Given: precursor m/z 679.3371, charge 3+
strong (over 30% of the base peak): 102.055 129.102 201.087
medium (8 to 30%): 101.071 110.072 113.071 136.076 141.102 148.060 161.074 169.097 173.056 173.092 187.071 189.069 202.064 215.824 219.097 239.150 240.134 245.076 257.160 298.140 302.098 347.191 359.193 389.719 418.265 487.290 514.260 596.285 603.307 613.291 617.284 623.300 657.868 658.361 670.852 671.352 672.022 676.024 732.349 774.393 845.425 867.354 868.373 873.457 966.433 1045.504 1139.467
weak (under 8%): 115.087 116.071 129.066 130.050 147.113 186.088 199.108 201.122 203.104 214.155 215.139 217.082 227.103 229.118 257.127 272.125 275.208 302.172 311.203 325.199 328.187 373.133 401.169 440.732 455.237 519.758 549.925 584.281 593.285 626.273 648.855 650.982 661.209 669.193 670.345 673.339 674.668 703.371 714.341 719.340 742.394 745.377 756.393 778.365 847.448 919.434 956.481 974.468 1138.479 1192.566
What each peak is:
219.10	y2
347.19	y3
603.31	y6
732.35	y7
845.43	y8
974.47	y9
1045.50	y10
257.16	b2
596.29	b10++
201.09	y2-H2O
714.34	y7-H2O
514.26	y10-H2O++
239.15	b2-H2O
240.13	b2-NH3
673.34	precursor-H2O+++
101.07	Q immonium
102.06	E immonium
136.08	Y immonium
Call: KQKYEEGQAELEGAQKEA (good)
PTMs: none
Calculated monoisotopic mass: 2034.9858 Da
Precursor error: +1.8 ppm
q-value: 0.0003
Order taken from the database: K1-Q2, K3-Q8, G13-Q15, E17-A18

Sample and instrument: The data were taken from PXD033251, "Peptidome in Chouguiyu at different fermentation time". Sampled organism(s): Siniperca chuatsi. Experimental condition: material: fermented fish (Chouguiyu); treatment: spontaneous fermentation; time: 8 days fermentation; extract: peptide extract (0.01 M HCl, ethanol deproteinised). Take into account that no protease digestion was applied to these peptides. Tandem mass spectra were obtained on Q Exactive HF by means of HCD fragmentation.